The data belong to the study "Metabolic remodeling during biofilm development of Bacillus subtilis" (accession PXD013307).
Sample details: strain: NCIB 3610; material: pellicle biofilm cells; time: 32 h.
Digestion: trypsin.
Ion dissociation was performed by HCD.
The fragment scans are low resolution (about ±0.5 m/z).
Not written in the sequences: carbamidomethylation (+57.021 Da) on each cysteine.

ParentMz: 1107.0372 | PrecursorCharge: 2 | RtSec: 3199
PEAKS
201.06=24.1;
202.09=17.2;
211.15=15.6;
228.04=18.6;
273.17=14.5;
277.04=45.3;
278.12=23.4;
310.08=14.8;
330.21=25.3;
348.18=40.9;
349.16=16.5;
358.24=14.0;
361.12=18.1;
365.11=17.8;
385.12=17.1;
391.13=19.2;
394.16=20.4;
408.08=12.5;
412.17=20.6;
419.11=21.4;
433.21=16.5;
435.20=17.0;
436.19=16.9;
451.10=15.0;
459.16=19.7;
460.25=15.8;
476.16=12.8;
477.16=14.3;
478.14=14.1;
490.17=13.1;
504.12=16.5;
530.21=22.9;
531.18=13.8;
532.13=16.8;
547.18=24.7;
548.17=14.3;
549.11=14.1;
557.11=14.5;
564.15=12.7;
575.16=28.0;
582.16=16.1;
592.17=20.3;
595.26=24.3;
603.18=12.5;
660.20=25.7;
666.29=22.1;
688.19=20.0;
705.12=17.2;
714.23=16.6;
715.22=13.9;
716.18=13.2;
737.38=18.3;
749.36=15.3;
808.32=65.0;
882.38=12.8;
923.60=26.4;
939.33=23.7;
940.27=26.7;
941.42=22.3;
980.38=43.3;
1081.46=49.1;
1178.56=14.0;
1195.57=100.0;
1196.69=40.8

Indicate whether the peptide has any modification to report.
Nope.

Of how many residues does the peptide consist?
Residues: 21.

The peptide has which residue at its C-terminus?
It is arginine (R).

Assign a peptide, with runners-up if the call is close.
GVASNYLAELNTGDAAACFIR
P(correct): 99%

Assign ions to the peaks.
b3 (228.04) | b5-NH3 (412.17) | y3 (435.20) | a6 (564.15) | b6-NH3 (575.16) | b6 (592.17) | y4 (595.26) | y5 (666.29) | b7-NH3 (688.19) | y6 (737.38) | y7 (808.32) | y9 (980.38) | y10 (1081.46) | y11 (1195.57) | y11 isotope (1196.69)

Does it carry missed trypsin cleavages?
None were missed.